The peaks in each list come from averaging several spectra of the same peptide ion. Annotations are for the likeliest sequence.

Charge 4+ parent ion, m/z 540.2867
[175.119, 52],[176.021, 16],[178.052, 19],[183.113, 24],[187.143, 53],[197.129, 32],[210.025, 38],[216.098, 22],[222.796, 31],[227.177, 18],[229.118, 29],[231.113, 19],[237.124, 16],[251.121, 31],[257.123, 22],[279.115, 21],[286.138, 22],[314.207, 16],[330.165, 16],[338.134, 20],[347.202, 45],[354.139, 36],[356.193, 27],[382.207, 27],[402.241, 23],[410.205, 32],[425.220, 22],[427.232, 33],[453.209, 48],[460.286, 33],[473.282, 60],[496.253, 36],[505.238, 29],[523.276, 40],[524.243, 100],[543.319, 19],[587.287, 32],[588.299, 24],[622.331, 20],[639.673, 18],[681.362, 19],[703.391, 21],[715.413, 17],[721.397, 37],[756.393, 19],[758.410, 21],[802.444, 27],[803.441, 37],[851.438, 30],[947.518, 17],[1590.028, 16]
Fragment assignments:
175.12: y1+ +R
402.24: y3+ +QV
473.28: y4+ +A
851.44: y7+ +NTY
622.33: b6+
721.40: b7+ +V
703.39: b7-H2O+
First choice: LGHNVTVISESGINTYAQVR (good, 90%)
Modifications: none
Chemical formula: C93H152N28O31
Intensity explained: 16%
Bond coverage: 6 of 19
Protein: Tryptophan biosynthesis protein TrpCF (trpC, P00909)
Protein positions: 206-225
Order not shown by the fragments: L1-T6, I8-I13, N14-Y16, Q18-V19

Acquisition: Species: Escherichia coli. Precursors were fragmented using HCD.